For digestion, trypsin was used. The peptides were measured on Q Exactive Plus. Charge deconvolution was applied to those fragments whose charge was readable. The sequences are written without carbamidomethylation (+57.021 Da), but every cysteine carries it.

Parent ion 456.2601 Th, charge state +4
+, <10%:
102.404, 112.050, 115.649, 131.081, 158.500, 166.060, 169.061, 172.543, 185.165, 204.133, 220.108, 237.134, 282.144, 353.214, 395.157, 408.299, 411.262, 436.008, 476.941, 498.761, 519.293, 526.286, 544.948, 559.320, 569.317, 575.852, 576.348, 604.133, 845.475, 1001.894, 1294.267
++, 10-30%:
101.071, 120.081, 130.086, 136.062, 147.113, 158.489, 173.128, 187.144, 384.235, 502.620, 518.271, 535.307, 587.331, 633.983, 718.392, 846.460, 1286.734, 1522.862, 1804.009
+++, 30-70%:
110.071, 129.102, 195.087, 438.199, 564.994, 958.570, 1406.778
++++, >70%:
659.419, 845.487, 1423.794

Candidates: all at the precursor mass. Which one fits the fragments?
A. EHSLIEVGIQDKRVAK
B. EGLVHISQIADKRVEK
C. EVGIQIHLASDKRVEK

EGLVHISQIADKRVEK, listed as B. Matched b and y ions per candidate: 2 for A, 9 for B and 4 for C.

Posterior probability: 99%
Assigned peaks: 101.07 -> imm Q, 110.07 -> imm H, 129.10 -> y1-H2O, 130.09 -> y1-NH3, 147.11 -> y1, 169.06 -> b2-H2O, 237.13 -> int(VH), 282.14 -> b3-H2O, 518.27 -> b5-H2O, 535.31 -> y9-NH3 2+, 564.99 -> y15 3+, 587.33 -> y10 2+, 659.42 -> y5, 718.39 -> b7-H2O, 845.49 -> y7, 958.57 -> y8, 1286.73 -> y11, 1406.78 -> y12-NH3, 1423.79 -> y12, 1522.86 -> y13